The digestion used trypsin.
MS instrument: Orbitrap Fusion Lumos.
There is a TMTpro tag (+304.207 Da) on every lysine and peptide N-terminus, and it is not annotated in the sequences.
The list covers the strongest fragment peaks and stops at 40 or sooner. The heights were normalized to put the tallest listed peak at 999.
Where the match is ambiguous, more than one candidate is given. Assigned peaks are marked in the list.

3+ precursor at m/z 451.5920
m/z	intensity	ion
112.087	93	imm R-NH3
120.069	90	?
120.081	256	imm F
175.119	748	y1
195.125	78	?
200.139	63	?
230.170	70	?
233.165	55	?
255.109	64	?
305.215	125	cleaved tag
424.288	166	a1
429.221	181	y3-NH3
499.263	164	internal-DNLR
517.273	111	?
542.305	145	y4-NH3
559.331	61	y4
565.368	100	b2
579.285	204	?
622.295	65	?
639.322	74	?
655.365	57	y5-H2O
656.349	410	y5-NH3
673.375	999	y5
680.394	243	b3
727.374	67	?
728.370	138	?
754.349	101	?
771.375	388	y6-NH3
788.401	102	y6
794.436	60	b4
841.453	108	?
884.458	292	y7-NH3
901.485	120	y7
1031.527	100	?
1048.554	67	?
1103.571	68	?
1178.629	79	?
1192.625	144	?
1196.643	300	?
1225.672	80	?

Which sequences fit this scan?
FIDNLRDR
Reliability: good, 95%
Alternatives: none found

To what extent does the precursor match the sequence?
Calculated m/z 451.5917 implies an error of +0.7 ppm.